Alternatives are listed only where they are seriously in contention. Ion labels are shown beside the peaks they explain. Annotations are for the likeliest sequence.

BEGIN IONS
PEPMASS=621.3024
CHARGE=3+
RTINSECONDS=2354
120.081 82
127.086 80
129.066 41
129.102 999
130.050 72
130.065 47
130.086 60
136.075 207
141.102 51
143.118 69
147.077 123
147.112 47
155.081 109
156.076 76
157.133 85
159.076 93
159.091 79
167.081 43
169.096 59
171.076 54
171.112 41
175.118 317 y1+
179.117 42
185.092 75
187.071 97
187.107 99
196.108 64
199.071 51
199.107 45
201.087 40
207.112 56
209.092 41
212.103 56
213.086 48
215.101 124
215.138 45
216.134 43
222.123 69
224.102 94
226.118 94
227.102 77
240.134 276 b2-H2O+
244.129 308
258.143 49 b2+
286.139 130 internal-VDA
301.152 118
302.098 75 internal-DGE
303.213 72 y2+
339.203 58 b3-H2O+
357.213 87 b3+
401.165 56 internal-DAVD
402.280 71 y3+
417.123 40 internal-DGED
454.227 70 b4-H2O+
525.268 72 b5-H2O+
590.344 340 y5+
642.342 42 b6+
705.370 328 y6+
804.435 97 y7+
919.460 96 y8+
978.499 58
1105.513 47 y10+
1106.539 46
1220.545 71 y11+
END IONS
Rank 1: EKVDAVDGEDVDGMVKR - confident
Modifications: none
Calculated mass: 1860.8887 Da
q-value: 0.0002
Residues whose order the peaks leave open: E1-K2, D4-V6, G8-E9, G13-M14

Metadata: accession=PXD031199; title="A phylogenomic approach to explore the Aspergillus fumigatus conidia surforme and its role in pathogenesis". Sample conditions: material: conidial surface peptides (trypsin shaving); medium: potato dextrose agar. The proteins had been digested by trypsin. Spectra from Q Exactive HF.